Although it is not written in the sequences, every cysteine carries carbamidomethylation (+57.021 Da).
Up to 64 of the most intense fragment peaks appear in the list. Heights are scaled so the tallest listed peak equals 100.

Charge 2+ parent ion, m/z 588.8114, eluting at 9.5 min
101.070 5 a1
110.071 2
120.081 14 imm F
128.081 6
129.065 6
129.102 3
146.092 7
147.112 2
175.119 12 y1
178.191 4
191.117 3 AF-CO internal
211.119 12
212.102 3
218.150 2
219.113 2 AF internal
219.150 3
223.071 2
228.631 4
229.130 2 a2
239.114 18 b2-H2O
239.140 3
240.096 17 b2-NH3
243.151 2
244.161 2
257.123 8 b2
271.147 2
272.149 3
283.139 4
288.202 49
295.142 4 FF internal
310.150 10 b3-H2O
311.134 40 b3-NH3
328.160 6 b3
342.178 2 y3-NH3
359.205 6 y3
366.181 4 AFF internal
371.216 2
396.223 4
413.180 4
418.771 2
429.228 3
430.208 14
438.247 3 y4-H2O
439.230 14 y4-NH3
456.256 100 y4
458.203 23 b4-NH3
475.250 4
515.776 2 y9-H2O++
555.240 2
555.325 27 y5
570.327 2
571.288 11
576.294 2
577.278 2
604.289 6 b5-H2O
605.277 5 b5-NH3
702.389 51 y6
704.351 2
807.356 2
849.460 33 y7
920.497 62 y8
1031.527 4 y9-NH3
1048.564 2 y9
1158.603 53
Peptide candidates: {"QQAFFVPPSR": 0.99}
Modifications: none | Molecular formula: C55H81N15O14 | Precursor error: -0.4 ppm | Matched intensity: 68% | Bonds covered: 8 of 9 | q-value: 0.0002 | Precursor neutral mass: 1175.608 Da

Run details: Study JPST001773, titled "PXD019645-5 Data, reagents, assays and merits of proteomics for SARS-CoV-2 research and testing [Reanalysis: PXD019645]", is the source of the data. Proteolysis: trypsin. The mass spectrometer used for acquisition was Orbitrap Fusion Lumos.